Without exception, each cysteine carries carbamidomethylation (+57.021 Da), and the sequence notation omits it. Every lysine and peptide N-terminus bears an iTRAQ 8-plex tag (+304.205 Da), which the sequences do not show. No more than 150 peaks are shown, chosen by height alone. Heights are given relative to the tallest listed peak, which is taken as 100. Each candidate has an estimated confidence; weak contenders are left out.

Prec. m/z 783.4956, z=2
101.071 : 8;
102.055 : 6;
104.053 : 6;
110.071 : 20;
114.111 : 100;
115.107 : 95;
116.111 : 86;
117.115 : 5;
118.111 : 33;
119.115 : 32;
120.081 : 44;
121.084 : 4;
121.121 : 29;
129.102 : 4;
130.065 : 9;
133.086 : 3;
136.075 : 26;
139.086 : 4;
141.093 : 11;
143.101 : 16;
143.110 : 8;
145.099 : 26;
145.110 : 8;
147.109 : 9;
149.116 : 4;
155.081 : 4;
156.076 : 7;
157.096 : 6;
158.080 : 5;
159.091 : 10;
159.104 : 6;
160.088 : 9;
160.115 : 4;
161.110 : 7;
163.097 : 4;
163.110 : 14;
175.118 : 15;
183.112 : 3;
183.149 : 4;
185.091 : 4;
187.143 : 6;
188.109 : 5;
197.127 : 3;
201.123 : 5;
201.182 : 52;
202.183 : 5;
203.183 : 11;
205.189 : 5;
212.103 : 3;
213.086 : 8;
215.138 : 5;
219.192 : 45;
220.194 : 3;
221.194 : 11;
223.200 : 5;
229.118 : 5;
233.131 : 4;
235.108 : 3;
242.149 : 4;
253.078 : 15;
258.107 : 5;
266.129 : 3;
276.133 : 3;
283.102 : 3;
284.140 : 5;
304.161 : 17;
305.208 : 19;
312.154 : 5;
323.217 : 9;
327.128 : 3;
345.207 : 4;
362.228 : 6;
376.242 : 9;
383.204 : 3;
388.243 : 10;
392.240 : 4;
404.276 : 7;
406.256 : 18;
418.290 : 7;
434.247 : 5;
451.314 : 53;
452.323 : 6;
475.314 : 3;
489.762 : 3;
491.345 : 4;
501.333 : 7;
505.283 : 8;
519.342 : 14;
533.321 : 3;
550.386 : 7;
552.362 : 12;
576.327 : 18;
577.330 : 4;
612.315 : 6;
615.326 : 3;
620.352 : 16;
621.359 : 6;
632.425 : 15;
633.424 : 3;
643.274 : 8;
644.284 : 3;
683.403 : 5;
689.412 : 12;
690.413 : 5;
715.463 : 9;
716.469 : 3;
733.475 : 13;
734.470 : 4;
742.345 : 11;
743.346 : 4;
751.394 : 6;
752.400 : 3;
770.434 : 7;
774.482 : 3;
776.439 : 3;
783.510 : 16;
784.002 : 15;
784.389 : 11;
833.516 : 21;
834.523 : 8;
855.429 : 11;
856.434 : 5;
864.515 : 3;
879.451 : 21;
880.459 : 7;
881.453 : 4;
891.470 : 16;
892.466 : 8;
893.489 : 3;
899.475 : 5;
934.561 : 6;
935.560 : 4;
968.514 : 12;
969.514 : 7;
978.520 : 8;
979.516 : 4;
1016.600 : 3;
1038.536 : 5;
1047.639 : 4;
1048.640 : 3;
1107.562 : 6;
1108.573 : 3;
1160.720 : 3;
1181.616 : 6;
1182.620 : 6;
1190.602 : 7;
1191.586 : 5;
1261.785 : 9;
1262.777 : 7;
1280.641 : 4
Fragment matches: 114.111 tag reporter, 115.107 tag reporter, 116.111 tag reporter, 451.314 y1, 118.111 tag reporter, 119.115 tag reporter, 121.121 tag reporter, 833.516 y4, 406.256 b1, 632.425 b3, 519.342 b2, 733.475 b4, 159.091 imm(W), 715.463 b4-H2O, 834.523 y4 isotope, 501.333 b2-H2O, 550.386 y2, 934.561 y5, 117.115 tag reporter, 935.560 y5 isotope, 491.345 a2, 1047.639 y6, 633.424 b3 isotope, 774.482 precursor-H2O^2, 716.469 b4-H2O isotope, 1048.640 y6 isotope, 1016.600 b6, 1160.720 y7
Rank 1: TILTPWVK
Probability correct: 99%
Not ruled out: n/a
Elemental formula: C61[13C]14H124N16[15N]2O17
Explained intensity: 37%
Bond coverage: 6 of 7
Residues the ladder does not order: P5-W6

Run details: The material is from Penaeus vannamei. Cleaved with trypsin. Instrument for these spectra: Q Exactive HF.